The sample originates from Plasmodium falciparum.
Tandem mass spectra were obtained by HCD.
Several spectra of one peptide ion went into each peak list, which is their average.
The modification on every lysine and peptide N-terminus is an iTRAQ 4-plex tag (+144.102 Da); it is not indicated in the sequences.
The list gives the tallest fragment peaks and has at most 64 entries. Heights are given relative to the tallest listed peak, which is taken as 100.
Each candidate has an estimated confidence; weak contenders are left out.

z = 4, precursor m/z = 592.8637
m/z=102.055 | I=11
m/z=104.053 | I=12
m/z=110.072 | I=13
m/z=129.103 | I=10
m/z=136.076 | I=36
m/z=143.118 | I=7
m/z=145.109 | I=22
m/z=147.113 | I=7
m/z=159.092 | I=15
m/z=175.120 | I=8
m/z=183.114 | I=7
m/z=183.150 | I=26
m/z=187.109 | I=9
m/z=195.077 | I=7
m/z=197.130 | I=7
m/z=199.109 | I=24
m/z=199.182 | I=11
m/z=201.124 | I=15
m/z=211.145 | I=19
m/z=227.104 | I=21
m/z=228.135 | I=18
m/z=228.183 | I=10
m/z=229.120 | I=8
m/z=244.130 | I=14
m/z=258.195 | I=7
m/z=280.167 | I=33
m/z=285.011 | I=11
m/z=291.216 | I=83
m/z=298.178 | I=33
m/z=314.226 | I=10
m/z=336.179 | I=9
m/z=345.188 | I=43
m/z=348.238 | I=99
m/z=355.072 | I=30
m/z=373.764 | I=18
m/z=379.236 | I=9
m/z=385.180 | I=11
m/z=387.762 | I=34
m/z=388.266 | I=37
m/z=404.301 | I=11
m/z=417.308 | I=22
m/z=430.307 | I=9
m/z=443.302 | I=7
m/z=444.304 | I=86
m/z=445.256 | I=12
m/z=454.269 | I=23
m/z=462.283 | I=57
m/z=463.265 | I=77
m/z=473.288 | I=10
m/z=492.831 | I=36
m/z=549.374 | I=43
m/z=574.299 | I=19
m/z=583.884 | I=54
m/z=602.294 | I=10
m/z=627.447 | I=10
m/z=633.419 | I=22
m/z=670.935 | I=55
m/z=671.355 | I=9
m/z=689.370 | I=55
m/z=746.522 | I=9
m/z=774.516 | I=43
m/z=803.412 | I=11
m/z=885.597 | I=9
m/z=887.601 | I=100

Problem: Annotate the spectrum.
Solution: 291.22 = y1 +K | 348.24 = y2 +G | 462.28 = y3 +N | 417.31 = b1 +K | 627.45 = b3 +PL | 314.23 = b3^2 | 774.52 = b4 +F | 387.76 = b4^2 | 887.60 = b5 +I | 444.30 = b5^2 | 492.83 = b6^2 +P | 549.37 = b7^2 +I | 670.94 = b10^2 +SVG | 445.26 = y3-17 | 574.30 = y4-17 | 671.36 = y5-17 | 336.18 = y5-17^2 | 583.88 = b8-18^2 | 633.42 = b9-18^2 | 746.52 = a4 | 183.11 = IS-18 internal | 183.15 = PL-28 internal | 187.11 = SV internal | 199.11 = PE-28 internal | 201.12 = IS internal | 211.15 = PL internal | 227.10 = PE internal | 228.14 = IN internal | 244.13 = SVG internal | 280.17 = PIS-18 internal | 298.18 = PIS internal | 454.27 = PISVG internal | 102.06 = E immonium | 145.11 = tag ion

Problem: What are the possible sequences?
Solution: KPLFIPISVGLINPENGK [secure, 99%]